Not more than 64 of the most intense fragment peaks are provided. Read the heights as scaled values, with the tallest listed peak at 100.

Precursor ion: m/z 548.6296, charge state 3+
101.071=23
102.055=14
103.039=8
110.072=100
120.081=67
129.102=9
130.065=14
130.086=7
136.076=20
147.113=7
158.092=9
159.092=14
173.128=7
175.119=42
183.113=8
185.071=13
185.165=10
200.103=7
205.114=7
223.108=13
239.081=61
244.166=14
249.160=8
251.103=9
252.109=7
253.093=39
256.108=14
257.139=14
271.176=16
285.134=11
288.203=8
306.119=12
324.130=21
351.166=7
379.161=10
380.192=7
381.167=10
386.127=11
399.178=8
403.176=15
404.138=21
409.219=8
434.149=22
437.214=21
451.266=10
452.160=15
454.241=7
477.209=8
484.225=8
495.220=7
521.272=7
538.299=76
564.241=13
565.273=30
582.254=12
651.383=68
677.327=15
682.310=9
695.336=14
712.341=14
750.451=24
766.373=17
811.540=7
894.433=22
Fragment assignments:
110.072	imm. H
538.299	y4
651.383	y5
175.119	y1
253.093	int. HD
750.451	y6
101.071	imm. Q
894.433	b8
136.076	imm. Y
766.373	b7
271.176	y2-NH3
677.327	b6-H2O
695.336	b6
102.055	a1
223.108	int. SY-CO
564.241	b5-H2O
582.254	b5
451.266	y3
158.092	y1-NH3
251.103	int. SY
477.209	b4-H2O
288.203	y2
380.192	b3
200.103	int. AQ
521.272	y4-NH3
495.220	b4
Peptide call: ELHDSLAQVLSYLR (very strong, 99%)
Molecular formula: C73H118N20O23 | Calculated mass: 1642.8679 Da | Bonds covered: 11 of 13 | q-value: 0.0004 | Species: Escherichia coli | Order not shown by the fragments: E1-H3

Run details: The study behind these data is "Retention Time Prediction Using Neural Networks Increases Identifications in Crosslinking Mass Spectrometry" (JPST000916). organism=Escherichia coli. Recorded for this sample: strain: K-12 BW25113; material: cell lysate (soluble high molecular weight proteome); treatment: crosslinked with disuccinimidyl suberate; extract: SEC fractions pooled, SCX and hSAX fractionation; fraction: SCX 18, hSAX 10. Proteins were proteolysed with trypsin. Acquired on Q Exactive.